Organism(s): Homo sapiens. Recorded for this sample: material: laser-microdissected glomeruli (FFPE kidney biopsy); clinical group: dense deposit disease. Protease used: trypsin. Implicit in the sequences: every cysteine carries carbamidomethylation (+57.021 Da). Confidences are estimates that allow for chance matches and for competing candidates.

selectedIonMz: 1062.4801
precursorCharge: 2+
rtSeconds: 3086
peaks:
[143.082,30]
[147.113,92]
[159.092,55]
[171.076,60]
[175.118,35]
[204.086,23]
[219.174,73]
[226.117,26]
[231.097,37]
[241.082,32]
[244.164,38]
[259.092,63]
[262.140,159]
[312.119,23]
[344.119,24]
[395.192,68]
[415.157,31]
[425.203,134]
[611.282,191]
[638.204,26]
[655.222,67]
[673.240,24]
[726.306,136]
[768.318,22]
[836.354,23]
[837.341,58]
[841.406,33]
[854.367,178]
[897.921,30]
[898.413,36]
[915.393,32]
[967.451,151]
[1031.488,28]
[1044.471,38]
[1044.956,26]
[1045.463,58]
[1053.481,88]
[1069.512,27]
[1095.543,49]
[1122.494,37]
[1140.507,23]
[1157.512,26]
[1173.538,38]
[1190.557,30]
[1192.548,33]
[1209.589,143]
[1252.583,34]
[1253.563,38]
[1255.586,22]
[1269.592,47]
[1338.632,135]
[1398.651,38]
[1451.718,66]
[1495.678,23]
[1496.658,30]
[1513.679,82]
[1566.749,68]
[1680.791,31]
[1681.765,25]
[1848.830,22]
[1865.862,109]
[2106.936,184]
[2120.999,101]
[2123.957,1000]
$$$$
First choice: EEANNDLENKIQDWYDK, probability 0.99
Modified residues: none; Molecular formula: C91H134N24O35; Intensity explained: 73%; Bonds covered: 15 of 16; Species: Homo sapiens; Observed mass: 2122.946 Da; Residues whose order the peaks leave open: none
Interpreted peaks:
m/z 147.113: y1
m/z 159.092: imm(W)
m/z 231.097: a2
m/z 241.082: b2-H2O
m/z 259.092: b2
m/z 262.140: y2
m/z 312.119: b3-H2O
m/z 344.119: int(NND)
m/z 415.157: int(ANND)
m/z 425.203: y3
m/z 611.282: y4
m/z 673.240: b6
m/z 726.306: y5
m/z 768.318: b7-H2O
m/z 836.354: y6-H2O
m/z 837.341: y6-NH3
m/z 854.367: y6
m/z 897.921: y14^2+
m/z 967.451: y7
m/z 1053.481: precursor-H2O^2+
m/z 1095.543: y8
m/z 1157.512: b10
m/z 1209.589: y9
m/z 1252.583: b11-H2O
m/z 1253.563: b11-NH3
m/z 1338.632: y10
m/z 1398.651: b12
m/z 1451.718: y11
m/z 1495.678: b13-H2O
m/z 1496.658: b13-NH3
m/z 1513.679: b13
m/z 1566.749: y12
m/z 1680.791: y13
m/z 1848.830: y15-NH3
m/z 1865.862: y15
m/z 2123.957: precursor